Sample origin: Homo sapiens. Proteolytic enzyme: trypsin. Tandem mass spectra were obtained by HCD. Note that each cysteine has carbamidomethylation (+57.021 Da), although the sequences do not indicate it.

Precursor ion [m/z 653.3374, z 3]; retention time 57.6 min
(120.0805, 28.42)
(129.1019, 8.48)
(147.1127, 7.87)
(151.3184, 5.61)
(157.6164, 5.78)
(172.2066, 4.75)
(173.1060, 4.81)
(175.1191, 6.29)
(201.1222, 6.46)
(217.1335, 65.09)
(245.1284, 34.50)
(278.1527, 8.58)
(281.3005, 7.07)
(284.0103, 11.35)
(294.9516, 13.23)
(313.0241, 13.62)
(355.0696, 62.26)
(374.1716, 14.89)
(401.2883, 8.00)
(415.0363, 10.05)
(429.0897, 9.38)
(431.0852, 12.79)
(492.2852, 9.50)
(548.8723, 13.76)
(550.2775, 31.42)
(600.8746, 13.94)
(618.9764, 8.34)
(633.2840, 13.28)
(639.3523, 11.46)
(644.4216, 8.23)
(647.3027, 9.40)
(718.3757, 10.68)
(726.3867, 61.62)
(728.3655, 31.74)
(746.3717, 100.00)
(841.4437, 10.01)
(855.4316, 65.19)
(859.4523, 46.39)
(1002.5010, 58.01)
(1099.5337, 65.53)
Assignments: y1 at 147.1127, y2 at 278.1527, y4 at 492.2852, y5 at 639.3523, y6 at 726.3867, y7 at 855.4316, y8 at 1002.5010, y9^2 at 550.2775, b6 at 647.3027, b7 at 746.3717, b8 at 859.4523, y1-18 at 129.1019, b7-18 at 728.3655, b8-18 at 841.4437, a7 at 718.3757, internal-PF-28 at 217.1335, internal-PF at 245.1284, internal-PFE at 374.1716, internal-PSEYGV at 633.2840, immonium F at 120.0805
Rank 1: LPSEYGVIPFESFTLMK
Confidence: 0.99
Molecular formula: C93H140N18O26S
Calculated mass: 1956.9907 Da
Precursor error: -0.2 ppm
Intensity explained: 68%
Protein's organism: Homo sapiens
Observed mass: 1956.990 Da